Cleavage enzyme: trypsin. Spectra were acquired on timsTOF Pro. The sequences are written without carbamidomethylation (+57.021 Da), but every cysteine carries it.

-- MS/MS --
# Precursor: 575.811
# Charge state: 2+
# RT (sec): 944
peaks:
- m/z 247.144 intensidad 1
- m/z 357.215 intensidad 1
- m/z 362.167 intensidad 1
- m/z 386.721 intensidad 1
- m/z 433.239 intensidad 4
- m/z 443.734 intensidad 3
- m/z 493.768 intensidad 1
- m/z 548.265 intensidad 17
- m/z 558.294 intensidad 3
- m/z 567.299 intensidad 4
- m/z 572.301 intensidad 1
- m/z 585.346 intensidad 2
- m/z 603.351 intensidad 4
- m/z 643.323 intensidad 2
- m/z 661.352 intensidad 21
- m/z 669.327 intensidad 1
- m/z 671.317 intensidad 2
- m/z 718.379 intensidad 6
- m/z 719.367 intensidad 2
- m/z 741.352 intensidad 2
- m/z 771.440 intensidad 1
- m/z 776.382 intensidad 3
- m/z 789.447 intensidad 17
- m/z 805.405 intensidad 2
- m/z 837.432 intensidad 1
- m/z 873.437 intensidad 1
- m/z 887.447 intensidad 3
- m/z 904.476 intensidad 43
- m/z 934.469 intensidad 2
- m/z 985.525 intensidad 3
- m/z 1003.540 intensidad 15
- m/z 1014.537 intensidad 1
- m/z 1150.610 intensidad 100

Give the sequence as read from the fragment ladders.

Precursor m/z = 575.811, charge = 2+, neutral mass = 1149.607 Da.

y series (read from the C-terminus; start 19.018, water plus a proton):
y 433.239: +414.221 = an unresolved gap
y 548.265: +115.026 = D
y 661.352: +113.087 = L/I
y 789.447: +128.095 = K
y 904.476: +115.029 = D
y 1003.540: +99.064 = V
Interval from the last y ion to the full peptide (MH+): 147.07 = F

b series, read from the N-terminus, beginning at a proton (1.007):
b2 247.144: +246.137 = maybe F + V; order not shown
b3 362.167: +115.023 = D
b5 603.351: +241.184 = maybe K + L/I; order not shown
b6 718.379: +115.028 = D
b7 805.405: +87.026 = S
MH+ - H2O - last b ion: 327.20 = an unresolved gap

That gives FVDKLDS[gap 327.20]; these steps do not settle the rest. Leu and Ile weigh the same, so both are written L.

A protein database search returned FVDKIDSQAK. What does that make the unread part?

QAK weighs 327.191, for the gap of 327.20.
Total: 1149.603 Da calculated, 1149.607 Da from the precursor.

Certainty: 99%
Labelled peaks: {"433.239": "y4", "548.265": "y5", "661.352": "y6", "789.447": "y7", "904.476": "y8", "1003.540": "y9", "247.144": "b2", "362.167": "b3", "603.351": "b5", "718.379": "b6", "805.405": "b7", "771.440": "y7-H2O", "386.721": "y7-NH3²⁺", "887.447": "y8-NH3", "443.734": "y8-H2O²⁺", "985.525": "y9-H2O", "493.768": "y9-NH3²⁺", "585.346": "b5-H2O", "567.299": "precursor-NH3²⁺", "1150.610": "precursor", "357.215": "int DKI"}